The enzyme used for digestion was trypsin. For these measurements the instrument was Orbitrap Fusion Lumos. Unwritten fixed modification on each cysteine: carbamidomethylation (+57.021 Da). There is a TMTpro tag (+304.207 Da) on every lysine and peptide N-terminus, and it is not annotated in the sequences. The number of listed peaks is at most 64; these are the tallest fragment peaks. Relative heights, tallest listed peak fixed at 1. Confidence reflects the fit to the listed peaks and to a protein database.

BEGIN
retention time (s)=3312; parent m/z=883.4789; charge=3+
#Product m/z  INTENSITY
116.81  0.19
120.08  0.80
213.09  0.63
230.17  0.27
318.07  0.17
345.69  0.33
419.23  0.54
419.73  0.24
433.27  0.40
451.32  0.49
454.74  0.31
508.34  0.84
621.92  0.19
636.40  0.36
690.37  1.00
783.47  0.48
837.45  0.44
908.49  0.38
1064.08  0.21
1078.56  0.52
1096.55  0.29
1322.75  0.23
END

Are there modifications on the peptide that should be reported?
No.

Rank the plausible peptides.
* QQEFASTLLPDMEAFQGK (confidence 0.90)

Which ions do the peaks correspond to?
m/z 120.08: imm(F)
m/z 213.09: internal PD
m/z 433.27: b1
m/z 451.32: y1
m/z 508.34: y2
m/z 636.40: y3
m/z 690.37: b3
m/z 783.47: y4
m/z 837.45: b4
m/z 908.49: b5
m/z 1078.56: b7-H2O
m/z 1096.55: b7

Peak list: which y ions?
y1, y2, y3 and y4.